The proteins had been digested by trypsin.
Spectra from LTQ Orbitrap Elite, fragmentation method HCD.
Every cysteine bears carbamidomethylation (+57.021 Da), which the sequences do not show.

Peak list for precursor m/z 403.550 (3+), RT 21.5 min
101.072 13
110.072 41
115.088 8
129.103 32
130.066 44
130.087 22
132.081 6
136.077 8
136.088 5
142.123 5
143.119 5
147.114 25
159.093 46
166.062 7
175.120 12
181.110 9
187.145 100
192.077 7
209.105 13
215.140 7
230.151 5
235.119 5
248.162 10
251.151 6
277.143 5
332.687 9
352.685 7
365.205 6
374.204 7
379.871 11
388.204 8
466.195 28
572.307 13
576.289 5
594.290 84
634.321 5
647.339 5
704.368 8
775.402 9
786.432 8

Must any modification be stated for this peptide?
No, nothing to report.

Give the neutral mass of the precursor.
A neutral mass of 1207.628 Da follows from (m/z − 1.00728) × 3.

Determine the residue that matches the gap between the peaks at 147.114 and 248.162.
Gap 101.048: threonine (T), residue mass 101.048.

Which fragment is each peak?
imm. Q = 101.072 | imm. H = 110.072 | y1-18 = 129.103 | y1-17 = 130.087 | y1 = 147.114 | imm. W = 159.093 | a2 = 181.110 | b2 = 209.105 | y2-18 = 230.151 | y2 = 248.162 | b3 = 365.205 | y9^3 = 379.871 | b7^2 = 388.204 | b6 = 647.339 | b7 = 775.402

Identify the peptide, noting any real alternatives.
AHRPNAQWTK (confident, 99%)